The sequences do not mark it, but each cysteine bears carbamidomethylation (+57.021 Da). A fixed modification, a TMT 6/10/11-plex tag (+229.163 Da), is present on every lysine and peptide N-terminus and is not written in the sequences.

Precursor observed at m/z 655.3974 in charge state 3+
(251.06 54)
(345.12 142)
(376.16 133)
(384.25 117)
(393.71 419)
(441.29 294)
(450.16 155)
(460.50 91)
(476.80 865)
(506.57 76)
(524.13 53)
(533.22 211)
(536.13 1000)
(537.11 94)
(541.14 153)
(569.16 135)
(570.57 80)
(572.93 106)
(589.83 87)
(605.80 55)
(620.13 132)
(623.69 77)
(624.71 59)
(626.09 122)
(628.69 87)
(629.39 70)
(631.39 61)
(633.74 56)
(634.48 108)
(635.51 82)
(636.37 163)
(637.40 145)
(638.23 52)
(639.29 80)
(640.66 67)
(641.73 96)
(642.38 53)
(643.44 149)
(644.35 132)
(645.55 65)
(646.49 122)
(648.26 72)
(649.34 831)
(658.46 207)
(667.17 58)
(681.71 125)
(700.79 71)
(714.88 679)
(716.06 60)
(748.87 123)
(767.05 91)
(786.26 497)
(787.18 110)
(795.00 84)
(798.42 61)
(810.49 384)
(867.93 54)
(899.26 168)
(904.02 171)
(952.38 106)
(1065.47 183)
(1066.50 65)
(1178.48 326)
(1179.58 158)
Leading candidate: DPVILNALLHICK
Probability: 0.99
Close rivals: none close
Chemical formula: C84[13C]8H156N20[15N]2O22S | Theoretical neutral mass: 1963.1694 Da | Explained intensity: 61% | Source protein: VPS35 endosomal protein-sorting factor-like (Vps35l, Q8BWQ6) | Position in protein: 603-615 | Organism: Mus musculus | Order taken from the database: P2-V3
Ion assignments:
(251.06 54) (n/a)
(345.12 142) (b1)
(376.16 133) (y1)
(384.25 117) (b5^2)
(393.71 419) (y4^2)
(441.29 294) (b6^2)
(450.16 155) (y5^2)
(460.50 91) (n/a)
(476.80 865) (b7^2)
(506.57 76) (y6^2)
(524.13 53) (n/a)
(533.22 211) (b8^2)
(536.13 1000) (y2)
(537.11 94) (y2 iso1)
(541.14 153) (b3)
(569.16 135) (n/a)
(570.57 80) (n/a)
(572.93 106) (n/a)
(589.83 87) (b9^2)
(605.80 55) (n/a)
(620.13 132) (n/a)
(623.69 77) (n/a)
(624.71 59) (n/a)
(626.09 122) (n/a)
(628.69 87) (n/a)
(629.39 70) (n/a)
(631.39 61) (n/a)
(633.74 56) (n/a)
(634.48 108) (n/a)
(635.51 82) (n/a)
(636.37 163) (n/a)
(637.40 145) (n/a)
(638.23 52) (n/a)
(639.29 80) (n/a)
(640.66 67) (n/a)
(641.73 96) (n/a)
(642.38 53) (n/a)
(643.44 149) (n/a)
(644.35 132) (n/a)
(645.55 65) (n/a)
(646.49 122) (n/a)
(648.26 72) (n/a)
(649.34 831) (n/a)
(658.46 207) (b10^2)
(667.17 58) (n/a)
(681.71 125) (n/a)
(700.79 71) (n/a)
(714.88 679) (b11^2)
(716.06 60) (n/a)
(748.87 123) (n/a)
(767.05 91) (n/a)
(786.26 497) (y4)
(787.18 110) (y4 iso1)
(795.00 84) (b12^2)
(798.42 61) (n/a)
(810.49 384) (y12^2)
(867.93 54) (n/a)
(899.26 168) (y5)
(904.02 171) (n/a)
(952.38 106) (b7)
(1065.47 183) (b8)
(1066.50 65) (n/a)
(1178.48 326) (b9)
(1179.58 158) (b9 iso1)

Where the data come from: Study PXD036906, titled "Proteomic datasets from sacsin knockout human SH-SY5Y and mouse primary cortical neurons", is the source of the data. The sample was prepared from Mus musculus. For digestion, trypsin was used. Fragmentation = CID. Fragment m/z values are accurate only to about 0.5.